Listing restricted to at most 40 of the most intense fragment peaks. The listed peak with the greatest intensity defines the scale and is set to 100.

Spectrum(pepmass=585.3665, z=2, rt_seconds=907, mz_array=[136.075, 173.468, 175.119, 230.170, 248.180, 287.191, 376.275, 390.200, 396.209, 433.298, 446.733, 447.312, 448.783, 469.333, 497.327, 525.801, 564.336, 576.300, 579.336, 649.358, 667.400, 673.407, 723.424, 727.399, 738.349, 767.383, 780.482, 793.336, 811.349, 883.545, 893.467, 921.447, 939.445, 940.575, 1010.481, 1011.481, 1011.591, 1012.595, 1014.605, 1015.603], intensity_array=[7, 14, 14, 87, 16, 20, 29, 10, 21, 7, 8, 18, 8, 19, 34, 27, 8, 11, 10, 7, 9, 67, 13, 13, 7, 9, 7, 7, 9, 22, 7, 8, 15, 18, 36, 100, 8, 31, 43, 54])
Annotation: 376.275 y1, 447.312 y2, 673.407 y4, 883.545 y6, 287.191 b1, 497.327 b3, 723.424 b5, 469.333 a3, 230.170 intact tag
Likeliest peptide: [TMT6plex]-GPLPEAK[TMT6plex]
Probability: 95%
Formula: C48[13C]8H94N10[15N]2O14 | Theoretical neutral mass: 1168.7222 Da | Precursor error: -3.2 ppm | Bond coverage: 4 of 6 | Protein: TRAM, LAG1 and CLN8 domain-containing protein (CTHT_0003270, G0RZK4) | Protein positions: 312-318 | Taxon: Chaetomium thermophilum | Measured neutral mass: 1168.718 Da | Residues whose order the peaks leave open: P2-L3, P4-E5

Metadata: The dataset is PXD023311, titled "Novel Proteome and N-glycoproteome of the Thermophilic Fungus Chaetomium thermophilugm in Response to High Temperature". Biological source: Thermochaetoides thermophila. Sample details: strain: CGMCC 3.17990; material: mycelium; medium: CCM medium; time: 3 days growth; temperature: 30, 50 and 55 °C mixed in one TMT set; fraction: 2. Enzymatic digestion was performed using trypsin. Note that the data were acquired on Q Exactive Plus with HCD fragmentation.